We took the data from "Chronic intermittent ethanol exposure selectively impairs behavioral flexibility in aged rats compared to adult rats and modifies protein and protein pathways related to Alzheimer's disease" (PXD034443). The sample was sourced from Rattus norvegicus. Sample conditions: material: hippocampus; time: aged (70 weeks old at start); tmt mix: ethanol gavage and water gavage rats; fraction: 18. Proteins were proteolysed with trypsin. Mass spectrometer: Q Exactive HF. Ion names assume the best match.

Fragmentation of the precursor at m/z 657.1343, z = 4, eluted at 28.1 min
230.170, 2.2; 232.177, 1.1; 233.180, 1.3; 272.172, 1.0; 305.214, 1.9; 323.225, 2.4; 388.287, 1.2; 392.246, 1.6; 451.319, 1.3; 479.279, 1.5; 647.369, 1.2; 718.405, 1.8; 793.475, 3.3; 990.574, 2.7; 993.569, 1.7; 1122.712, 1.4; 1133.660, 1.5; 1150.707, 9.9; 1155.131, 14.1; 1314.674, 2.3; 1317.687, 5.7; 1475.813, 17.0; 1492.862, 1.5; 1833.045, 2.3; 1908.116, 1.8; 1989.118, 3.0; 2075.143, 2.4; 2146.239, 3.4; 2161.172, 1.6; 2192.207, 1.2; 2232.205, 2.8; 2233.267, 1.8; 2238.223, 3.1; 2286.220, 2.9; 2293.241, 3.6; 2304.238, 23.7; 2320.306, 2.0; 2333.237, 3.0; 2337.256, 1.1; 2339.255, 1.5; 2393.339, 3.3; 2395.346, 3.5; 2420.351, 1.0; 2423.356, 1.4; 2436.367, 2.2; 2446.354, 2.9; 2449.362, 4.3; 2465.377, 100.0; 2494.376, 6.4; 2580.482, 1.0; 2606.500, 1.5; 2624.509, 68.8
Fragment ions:
451.319 y1 +K[TMTpro]
793.475 y5
1133.660 y8 +PSR
1475.813 y12
1908.116 y13 +K[TMTpro]
392.246 b1 +[TMTpro]-S
479.279 b2 +S
647.369 b4 +PA
718.405 b5 +A
1150.707 b6 +K[TMTpro]
1492.862 b10
1833.045 b13 +PSR
1122.712 a6
305.214 tag ion
First choice: [TMTpro]-SSPAAK[TMTpro]PGSTPSRPSSAK[TMTpro] - high, 90%
Modifications: a TMTpro tag on the N-terminus, a TMTpro tag on K6 and a TMTpro tag on K18
Calculated monoisotopic mass: 2624.5067 Da
Mass error: +0.5 ppm